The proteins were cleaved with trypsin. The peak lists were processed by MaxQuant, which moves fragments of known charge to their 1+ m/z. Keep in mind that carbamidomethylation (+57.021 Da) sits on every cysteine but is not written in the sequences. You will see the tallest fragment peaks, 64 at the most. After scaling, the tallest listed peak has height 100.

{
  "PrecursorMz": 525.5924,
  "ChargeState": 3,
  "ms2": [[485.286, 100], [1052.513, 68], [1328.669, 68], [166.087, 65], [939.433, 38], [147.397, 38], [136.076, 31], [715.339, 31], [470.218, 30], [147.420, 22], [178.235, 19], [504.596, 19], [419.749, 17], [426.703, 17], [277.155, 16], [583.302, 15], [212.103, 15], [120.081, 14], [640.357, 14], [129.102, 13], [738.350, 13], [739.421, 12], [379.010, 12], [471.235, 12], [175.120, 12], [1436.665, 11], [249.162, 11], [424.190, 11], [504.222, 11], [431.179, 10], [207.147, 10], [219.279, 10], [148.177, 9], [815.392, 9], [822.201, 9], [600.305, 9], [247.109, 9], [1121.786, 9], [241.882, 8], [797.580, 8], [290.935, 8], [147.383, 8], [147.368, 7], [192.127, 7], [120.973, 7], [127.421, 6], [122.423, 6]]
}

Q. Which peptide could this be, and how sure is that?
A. VM(+15.99)YLLSHDDPNVR, 0.99

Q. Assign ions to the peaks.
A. 485.29 [y4+], 1052.51 [y9+], 1328.67 [y11+], 939.43 [y8+], 136.08 [immonium Y], 715.34 [y6+], 470.22 [y8++], 426.70 [y7++], 277.16 [internal YL], 583.30 [y10++], 212.10 [internal PN], 738.35 [y12++], 175.12 [y1+], 249.16 [internal YL-CO], 424.19 [internal M(+15.99)YL], 600.31 [y5+], 247.11 [b2+]

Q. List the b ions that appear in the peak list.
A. b2.

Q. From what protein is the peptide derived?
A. V-type proton ATPase subunit H isoform X1 (LOC113492751, A0A7E5VD25, Trichoplusia ni), residues 492 to 504.

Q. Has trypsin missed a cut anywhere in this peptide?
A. None present.

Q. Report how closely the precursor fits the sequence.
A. The calculated m/z comes out at 525.5926, for an error of -0.3 ppm.